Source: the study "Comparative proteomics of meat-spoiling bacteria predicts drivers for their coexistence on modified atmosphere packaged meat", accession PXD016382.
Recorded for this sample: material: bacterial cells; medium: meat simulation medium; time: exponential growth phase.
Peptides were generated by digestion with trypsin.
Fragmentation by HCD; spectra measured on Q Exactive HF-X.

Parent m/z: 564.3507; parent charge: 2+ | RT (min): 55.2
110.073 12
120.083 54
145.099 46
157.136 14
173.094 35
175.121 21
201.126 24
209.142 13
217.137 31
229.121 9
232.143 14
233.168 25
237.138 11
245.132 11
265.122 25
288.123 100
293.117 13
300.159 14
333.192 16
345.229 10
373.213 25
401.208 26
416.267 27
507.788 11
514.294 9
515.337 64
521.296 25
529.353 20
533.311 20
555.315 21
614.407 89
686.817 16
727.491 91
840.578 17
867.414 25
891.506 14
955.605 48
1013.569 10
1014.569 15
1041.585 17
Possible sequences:
1. TADILVVAIGR - 0.99
Molecular formula: C50H90N14O15 | Theoretical neutral mass: 1126.6710 Da | Precursor error: +14.0 ppm | From protein: Bifunctional protein FolD (folD, A0AAW9JXU3) | Protein's organism: Carnobacterium maltaromaticum | Measured neutral mass: 1126.687 Da | Residues whose order the peaks leave open: T1-A2
Fragment matches: {"145.099": "a2+", "173.094": "b2+", "175.121": "y1+", "201.126": "int DI-CO", "229.121": "int DI", "232.143": "y2+", "288.123": "b3+", "300.159": "int ADI", "345.229": "y3+", "373.213": "a4+", "401.208": "b4+", "416.267": "y4+", "514.294": "b5+", "515.337": "y5+", "614.407": "y6+", "727.491": "y7+", "840.578": "y8+", "955.605": "y9+"}